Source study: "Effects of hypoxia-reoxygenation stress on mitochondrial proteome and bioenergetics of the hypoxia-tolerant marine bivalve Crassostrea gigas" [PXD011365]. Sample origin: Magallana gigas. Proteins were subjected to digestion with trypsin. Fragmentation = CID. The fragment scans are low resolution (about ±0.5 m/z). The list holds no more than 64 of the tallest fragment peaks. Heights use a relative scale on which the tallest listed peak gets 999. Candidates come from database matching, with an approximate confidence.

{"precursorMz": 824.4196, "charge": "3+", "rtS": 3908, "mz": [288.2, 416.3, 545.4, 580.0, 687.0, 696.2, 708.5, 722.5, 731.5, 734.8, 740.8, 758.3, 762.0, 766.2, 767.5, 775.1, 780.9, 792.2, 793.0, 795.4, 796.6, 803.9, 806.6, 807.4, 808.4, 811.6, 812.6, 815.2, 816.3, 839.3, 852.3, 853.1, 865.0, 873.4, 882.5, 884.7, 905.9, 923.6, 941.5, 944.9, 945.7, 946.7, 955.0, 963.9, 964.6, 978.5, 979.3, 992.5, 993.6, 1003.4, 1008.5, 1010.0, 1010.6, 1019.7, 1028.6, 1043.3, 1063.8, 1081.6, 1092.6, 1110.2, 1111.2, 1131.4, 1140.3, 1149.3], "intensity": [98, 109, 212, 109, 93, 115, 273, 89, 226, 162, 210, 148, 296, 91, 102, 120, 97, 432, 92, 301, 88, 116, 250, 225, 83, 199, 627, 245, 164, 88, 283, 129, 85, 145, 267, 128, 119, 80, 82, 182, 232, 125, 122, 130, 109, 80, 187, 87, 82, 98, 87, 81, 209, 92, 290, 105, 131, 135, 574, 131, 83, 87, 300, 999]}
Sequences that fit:
- KLGTDESTFNALLASQSYEQLR (0.99)
Modifications: none; Elemental formula: C107H171N29O38; Error: +1.2 ppm; Share of listed intensity explained: 40%; Cleavages seen: 10 of 21; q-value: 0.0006; Precursor neutral mass: 2470.237 Da; Order not fixed by the main ion series: K1-D5, E6-L13
Peak annotations: 288.2 y2, 416.3 y3, 545.4 y4, 708.5 y5, 795.4 y6, 923.6 y7, 1010.6 y8, 1081.6 y9, 979.3 y17^2, 696.2 b13^2, 775.1 b15^2, 839.3 b16^2, 882.5 b17^2, 1028.6 b19^2, 1092.6 b20^2, 1149.3 b21^2, 1140.3 b21-18^2, 731.5 b7 or b14^2